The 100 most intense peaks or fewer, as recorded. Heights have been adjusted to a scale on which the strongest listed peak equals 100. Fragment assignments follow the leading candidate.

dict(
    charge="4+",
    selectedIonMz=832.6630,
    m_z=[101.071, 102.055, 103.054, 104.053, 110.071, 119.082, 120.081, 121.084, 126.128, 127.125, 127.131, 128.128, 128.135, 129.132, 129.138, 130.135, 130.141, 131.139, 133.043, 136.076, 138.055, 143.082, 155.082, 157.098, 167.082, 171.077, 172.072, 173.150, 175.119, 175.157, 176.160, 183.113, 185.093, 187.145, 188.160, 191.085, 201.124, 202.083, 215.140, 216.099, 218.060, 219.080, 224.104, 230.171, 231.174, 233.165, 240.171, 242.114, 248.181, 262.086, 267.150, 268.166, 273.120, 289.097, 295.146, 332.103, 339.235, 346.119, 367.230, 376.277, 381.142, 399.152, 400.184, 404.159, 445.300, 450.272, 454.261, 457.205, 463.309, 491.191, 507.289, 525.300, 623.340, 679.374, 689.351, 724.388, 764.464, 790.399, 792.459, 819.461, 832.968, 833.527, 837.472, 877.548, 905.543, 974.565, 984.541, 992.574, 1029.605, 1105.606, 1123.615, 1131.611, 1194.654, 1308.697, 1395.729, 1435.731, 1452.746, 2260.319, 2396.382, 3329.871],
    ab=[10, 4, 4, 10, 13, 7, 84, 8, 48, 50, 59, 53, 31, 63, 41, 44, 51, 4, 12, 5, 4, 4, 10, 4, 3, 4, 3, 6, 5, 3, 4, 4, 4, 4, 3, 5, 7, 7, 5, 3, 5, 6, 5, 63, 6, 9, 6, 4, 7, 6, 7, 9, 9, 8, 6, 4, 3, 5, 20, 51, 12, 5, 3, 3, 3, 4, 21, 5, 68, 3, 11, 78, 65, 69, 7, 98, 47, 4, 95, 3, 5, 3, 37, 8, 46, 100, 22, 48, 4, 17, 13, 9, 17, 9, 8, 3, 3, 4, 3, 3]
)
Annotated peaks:
| m/z | ion |
|---|---|
| 376.277 | y1 +K(tmt) |
| 463.309 | y2 +S |
| 623.340 | y3 +C(cam) |
| 724.388 | y4 +T |
| 837.472 | y5 +I |
| 984.541 | y6 +F |
| 1131.611 | y7 +F |
| 367.230 | b1 +(tmt)-H |
| 454.261 | b2 +S |
| 525.300 | b3 +A |
| 679.374 | b5 +PG |
| 792.459 | b6 +L |
| 905.543 | b7 +L |
| 992.574 | b8 +S |
| 1123.615 | b9 +M |
| 1194.654 | b10 +A |
| 1308.697 | b11 +N |
| 1395.729 | b12 +S |
| 1452.746 | b13 +G |
| 445.300 | y2-H2O |
| 819.461 | y5-H2O |
| 507.289 | b3-H2O |
| 974.565 | b8-H2O |
| 1105.606 | b9-H2O |
| 1435.731 | b13-NH3 |
| 339.235 | a1 |
| 764.464 | a6 |
| 877.548 | a7 |
| 155.082 | PG internal |
| 157.098 | PS-CO internal |
| 167.082 | PS-H2O internal |
| 172.072 | NG internal |
| 183.113 | LS-H2O internal |
| 185.093 | PS internal |
| 187.145 | IT-CO internal |
| 191.085 | SM-CO internal |
| 201.124 | LS internal |
| 202.083 | NS internal |
| 215.140 | IT internal |
| 216.099 | TN internal |
| 218.060 | GC(cam) internal |
| 219.080 | SM internal |
| 224.104 | SGP-H2O internal |
| 242.114 | SGP internal |
| 262.086 | TC(cam) internal |
| 267.150 | FF-CO internal |
| 268.166 | PGL internal |
| 273.120 | ANS internal |
| 289.097 | C(cam)Q internal |
| 295.146 | FF internal |
| 332.103 | NGC(cam) internal |
| 346.119 | GC(cam)Q internal |
| 400.184 | PSTN internal |
| 404.159 | SMAN internal |
| 457.205 | PSTNG internal |
| 101.071 | immonium Q |
| 104.053 | immonium M |
| 110.071 | immonium H |
| 120.081 | immonium F |
| 133.043 | immonium C(cam) |
| 230.171 | cleaved tag |
| 126.128 | reporter ion |
| 127.125 | reporter ion |
| 127.131 | reporter ion |
| 128.128 | reporter ion |
| 128.135 | reporter ion |
| 129.132 | reporter ion |
| 129.138 | reporter ion |
| 130.135 | reporter ion |
| 130.141 | reporter ion |
| 131.139 | reporter ion |
| 121.084 | immonium F+i |
| 231.174 | cleaved tag+i |
Peptide matches:
- (tmt)-HSAPGLLSMANSGPSTNGC(cam)QFFITC(cam)SK(tmt) 0.99
Formula: C137[13C]8H229N37[15N]2O44S3; Calculated monoisotopic mass: 3326.6252 Da; Error: -0.7 ppm; Intensity explained: 93%; Species: Homo sapiens; Measured neutral mass: 3326.623 Da; Stretches of unproven order: P4-G5, P14-Q20

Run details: Organism(s): Homo sapiens. Peptides were produced with trypsin as the protease. Mass spectrometer used: Q Exactive HF-X. Fragment peaks have been charge-reduced to 1+ wherever their charge could be determined.